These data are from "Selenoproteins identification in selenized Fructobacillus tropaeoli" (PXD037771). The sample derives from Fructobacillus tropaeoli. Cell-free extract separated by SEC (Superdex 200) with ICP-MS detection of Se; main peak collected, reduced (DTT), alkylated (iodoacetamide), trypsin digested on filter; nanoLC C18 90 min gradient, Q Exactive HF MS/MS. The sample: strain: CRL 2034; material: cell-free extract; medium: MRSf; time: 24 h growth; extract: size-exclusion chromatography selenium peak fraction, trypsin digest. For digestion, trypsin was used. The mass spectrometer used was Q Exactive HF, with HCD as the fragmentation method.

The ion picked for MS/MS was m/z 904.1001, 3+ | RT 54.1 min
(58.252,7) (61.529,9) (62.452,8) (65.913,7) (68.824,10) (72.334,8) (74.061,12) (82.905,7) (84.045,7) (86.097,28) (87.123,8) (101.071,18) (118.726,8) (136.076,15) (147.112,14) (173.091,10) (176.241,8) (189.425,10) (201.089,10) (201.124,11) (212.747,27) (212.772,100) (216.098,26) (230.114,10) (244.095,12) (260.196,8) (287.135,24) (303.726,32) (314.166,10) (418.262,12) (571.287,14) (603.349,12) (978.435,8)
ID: TNAANVTLTQDGSQAELDDYGQSALK
ID confidence: high, 90%
PTMs: none
Formula: C112H180N32O46
Calculated mass: 2709.2729 Da
Precursor mass error: +2.0 ppm
Intensity explained: 41%
Bond coverage: 7 of 25
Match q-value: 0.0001
Taxon: Fructobacillus tropaeoli
Observed mass: 2709.278 Da
Residues whose order the peaks leave open: T1-N2, A4-V6, T7-Y20, G21-Q22, S23-A24
Ion assignments:
86.10: imm L/I
216.10: b_2
287.14: b_3
101.07: imm Q
136.08: imm Y
571.29: b_6
147.11: y_1
74.06: y_1 2+
603.35: y_6
418.26: y_4
201.12: y_4-NH3 2+
978.44: y_9-H2O
260.20: y_2
84.05: imm E-H2O